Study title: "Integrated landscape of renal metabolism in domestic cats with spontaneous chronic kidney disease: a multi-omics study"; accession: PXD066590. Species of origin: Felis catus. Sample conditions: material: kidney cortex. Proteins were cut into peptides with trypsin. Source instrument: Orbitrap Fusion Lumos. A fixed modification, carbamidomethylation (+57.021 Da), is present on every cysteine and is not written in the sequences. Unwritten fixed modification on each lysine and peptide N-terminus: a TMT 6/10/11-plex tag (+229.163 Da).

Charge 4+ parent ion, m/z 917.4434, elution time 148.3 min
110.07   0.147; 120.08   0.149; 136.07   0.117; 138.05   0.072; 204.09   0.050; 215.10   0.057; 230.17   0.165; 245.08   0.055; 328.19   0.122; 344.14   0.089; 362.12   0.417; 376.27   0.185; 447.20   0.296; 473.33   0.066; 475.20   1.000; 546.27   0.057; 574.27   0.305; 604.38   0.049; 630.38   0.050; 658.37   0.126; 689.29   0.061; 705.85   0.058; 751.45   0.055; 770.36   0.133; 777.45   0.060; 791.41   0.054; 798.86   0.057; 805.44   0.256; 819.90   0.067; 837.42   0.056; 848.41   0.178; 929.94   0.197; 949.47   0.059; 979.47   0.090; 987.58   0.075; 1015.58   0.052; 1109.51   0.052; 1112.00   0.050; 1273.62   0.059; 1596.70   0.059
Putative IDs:
* VADEMDVNIGHEVGYVIPFENCCASETILR, probability 90%
Mods: only the fixed ones
Elemental formula: C155[13C]4H249N40[15N]O52S3
Precursor error: +2.1 ppm
Backbone bonds with an ion: 10 of 29
Source protein: Helicase ATP-binding domain-containing protein (DHX32, A0ABI7WZS1)
Location: 130-159
Protein's organism: Felis catus
Order not shown by the fragments: V1-G10, P18-N21, C23-R30
Ion assignments:
m/z 949.47: y8
m/z 1109.51: y9
m/z 1596.70: y13
m/z 798.86: y13²⁺
m/z 1273.62: b10
m/z 705.85: b11²⁺
m/z 770.36: b12²⁺
m/z 819.90: b13²⁺
m/z 848.41: b14²⁺
m/z 929.94: b15²⁺
m/z 979.47: b16²⁺
m/z 110.07: imm H
m/z 120.08: imm F
m/z 136.07: imm Y
m/z 230.17: intact tag